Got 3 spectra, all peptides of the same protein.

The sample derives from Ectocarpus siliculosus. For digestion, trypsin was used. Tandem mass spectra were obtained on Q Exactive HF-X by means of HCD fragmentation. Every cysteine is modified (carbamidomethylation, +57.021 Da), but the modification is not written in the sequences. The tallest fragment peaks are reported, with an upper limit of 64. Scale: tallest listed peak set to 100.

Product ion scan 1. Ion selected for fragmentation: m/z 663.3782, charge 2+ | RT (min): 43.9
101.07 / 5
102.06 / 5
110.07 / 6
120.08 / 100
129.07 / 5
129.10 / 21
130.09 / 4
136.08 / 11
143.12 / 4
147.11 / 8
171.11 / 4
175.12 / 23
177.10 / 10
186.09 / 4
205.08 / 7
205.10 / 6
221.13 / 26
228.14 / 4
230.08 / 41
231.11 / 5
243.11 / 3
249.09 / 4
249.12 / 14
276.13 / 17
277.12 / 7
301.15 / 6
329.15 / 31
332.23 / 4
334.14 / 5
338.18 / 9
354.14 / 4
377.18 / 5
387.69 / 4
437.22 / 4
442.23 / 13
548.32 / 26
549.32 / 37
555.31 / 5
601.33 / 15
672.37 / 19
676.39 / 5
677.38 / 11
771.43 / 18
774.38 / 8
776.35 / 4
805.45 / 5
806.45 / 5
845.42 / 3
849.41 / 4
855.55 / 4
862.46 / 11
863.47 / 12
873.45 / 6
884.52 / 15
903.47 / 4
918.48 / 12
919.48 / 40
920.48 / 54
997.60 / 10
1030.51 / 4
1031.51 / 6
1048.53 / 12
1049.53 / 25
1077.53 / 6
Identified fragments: y1 +K 147.11, y3 +KG 332.23, y6 +GPD 601.33, y7 +A 672.37, y8 +V 771.43, y9 +L 884.52, y10 +L 997.60, b2 +DN 230.08, b3 +V 329.15, b4 +L 442.23, b5 +L 555.31, y1-H2O 129.10, y1-NH3 130.09, b9-NH3 862.46, a3 301.15, int(VAG) 228.14, b9-NH3 M+1 863.47
Peptide call: DNVLLVAGPDKGK
Estimated confidence: 0.99

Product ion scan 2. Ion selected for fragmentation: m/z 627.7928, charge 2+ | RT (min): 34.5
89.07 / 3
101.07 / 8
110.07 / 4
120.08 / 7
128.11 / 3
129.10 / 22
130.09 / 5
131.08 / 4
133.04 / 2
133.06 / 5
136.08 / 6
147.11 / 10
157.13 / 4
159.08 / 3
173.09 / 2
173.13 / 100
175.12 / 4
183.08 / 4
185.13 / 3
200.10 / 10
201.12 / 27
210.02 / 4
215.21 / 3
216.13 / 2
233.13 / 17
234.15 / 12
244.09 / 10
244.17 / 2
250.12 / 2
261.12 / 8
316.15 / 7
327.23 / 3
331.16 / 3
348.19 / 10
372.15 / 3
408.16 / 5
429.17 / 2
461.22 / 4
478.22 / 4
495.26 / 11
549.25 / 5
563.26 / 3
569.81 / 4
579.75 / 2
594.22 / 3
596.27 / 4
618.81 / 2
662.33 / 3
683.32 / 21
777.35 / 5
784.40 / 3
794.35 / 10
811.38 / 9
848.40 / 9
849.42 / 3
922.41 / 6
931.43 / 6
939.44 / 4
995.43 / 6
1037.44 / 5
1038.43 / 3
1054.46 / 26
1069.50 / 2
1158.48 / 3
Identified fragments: y1 +K 147.11, y2 +S 234.15, y3 +N 348.19, y4 +F 495.26, y6 +GM 683.32, y7 +Q 811.38, y8 +Q 939.44, y9 +D 1054.46, b2 +TV 201.12, b3 +D 316.15, y1-H2O 129.10, y1-NH3 130.09, y2-H2O 216.13, y3-NH3 331.16, y7-NH3 794.35, y8-NH3 922.41, y8-H2O++ 461.22, y9-NH3 1037.44, a2 173.13, int(DQ) 244.09, int(DQQ) 372.15, int(DQQG) 429.17, Imm-Q 101.07, Imm-F 120.08
Peptide call: TVDQQGMFNSK
Estimated confidence: 0.99

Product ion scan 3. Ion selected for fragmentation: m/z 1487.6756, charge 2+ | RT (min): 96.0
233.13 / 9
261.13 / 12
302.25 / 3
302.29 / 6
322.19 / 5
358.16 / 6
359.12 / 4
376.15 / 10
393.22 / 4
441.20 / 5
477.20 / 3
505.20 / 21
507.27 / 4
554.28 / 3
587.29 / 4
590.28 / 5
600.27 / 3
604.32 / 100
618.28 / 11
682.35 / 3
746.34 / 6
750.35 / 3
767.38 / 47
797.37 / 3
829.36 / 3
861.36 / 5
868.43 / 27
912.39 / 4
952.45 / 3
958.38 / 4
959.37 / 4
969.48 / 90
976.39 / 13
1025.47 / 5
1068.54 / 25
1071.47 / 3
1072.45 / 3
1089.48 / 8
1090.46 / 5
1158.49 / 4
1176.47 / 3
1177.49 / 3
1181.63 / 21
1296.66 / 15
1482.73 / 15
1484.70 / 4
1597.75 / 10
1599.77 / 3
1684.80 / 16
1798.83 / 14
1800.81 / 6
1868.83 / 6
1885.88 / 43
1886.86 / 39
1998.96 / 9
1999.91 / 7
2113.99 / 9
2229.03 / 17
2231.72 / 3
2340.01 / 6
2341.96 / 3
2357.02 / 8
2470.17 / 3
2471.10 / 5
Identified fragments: y2 +FR 322.19, y3 +A 393.22, y4 +N 507.27, y5 +P 604.32, y6 +Y 767.38, y7 +T 868.43, y8 +T 969.48, y9 +V 1068.54, y10 +L 1181.63, y11 +D 1296.66, y12 +W 1482.73, y13 +D 1597.75, y14 +S 1684.80, y15 +N 1798.83, y16 +S 1885.88, y17 +I 1998.96, y18 +D 2113.99, y19 +D 2229.03, y21 +LQ 2470.17, b2 +M[Oxidation]L 261.13, b3 +D 376.15, b4 +E 505.20, b5 +L 618.28, b6 +Q 746.34, b7 +D 861.36, b8 +D 976.39, b9 +I 1089.48, y5-NH3 587.29, y6-NH3 750.35, y8-NH3 952.45, y16-NH3 1868.83, y20-NH3 2340.01, b4-CH4SO 441.20, b5-H2O 600.27, b7-CH4SO 797.37, b8-CH4SO 912.39, b8-H2O 958.38, b8-NH3 959.37, b9-CH4SO 1025.47, b9-H2O 1071.47, b9-NH3 1072.45, b10-H2O 1158.49, a2 233.13, a4 477.20, a5 590.28, int(QDD) 359.12
Peptide call: M[Oxidation]LDELQDDISNSDWDLVTTYPNAFR
Estimated confidence: 0.99

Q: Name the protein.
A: Uncharacterized protein (Esi_0144_0067, D7FKJ3).

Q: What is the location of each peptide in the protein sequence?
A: MLDELQDDISNSDWDLVTTYPNAFR (140-164), DNVLLVAGPDKGK (274-286), TVDQQGMFNSK (329-339).

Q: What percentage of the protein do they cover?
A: The coverage comes to 49 of 348 residues, or 14%.